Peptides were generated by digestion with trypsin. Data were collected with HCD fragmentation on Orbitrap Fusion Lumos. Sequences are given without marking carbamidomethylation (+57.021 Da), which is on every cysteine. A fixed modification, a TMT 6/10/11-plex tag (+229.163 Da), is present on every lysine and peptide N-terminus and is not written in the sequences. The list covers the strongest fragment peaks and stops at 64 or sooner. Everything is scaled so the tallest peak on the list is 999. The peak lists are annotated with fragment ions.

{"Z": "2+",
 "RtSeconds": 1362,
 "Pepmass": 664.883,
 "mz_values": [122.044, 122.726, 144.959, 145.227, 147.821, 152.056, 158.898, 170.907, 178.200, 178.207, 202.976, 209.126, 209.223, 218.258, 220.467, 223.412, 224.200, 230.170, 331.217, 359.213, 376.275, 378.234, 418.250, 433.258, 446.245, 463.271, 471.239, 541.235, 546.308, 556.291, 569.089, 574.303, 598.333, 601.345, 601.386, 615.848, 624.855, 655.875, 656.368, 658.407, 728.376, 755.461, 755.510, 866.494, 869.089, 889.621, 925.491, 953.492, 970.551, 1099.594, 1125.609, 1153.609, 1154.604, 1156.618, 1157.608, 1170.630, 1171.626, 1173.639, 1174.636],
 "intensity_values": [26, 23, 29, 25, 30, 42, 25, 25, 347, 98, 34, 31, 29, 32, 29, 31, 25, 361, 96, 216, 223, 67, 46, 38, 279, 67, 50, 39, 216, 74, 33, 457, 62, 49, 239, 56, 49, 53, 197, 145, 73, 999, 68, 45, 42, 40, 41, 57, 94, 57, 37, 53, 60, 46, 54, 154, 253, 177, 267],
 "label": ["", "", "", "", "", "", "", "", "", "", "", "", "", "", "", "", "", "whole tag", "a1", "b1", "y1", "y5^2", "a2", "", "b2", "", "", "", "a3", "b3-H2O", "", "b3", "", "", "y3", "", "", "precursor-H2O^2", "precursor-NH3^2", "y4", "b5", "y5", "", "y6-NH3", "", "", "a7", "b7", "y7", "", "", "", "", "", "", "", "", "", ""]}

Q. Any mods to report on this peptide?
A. No modification to report.

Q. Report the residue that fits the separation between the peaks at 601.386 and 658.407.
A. The residue mass of glycine (G) is 57.021, which matches the gap of 57.021.

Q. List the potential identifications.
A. ESQPGPQK (prob. 99%)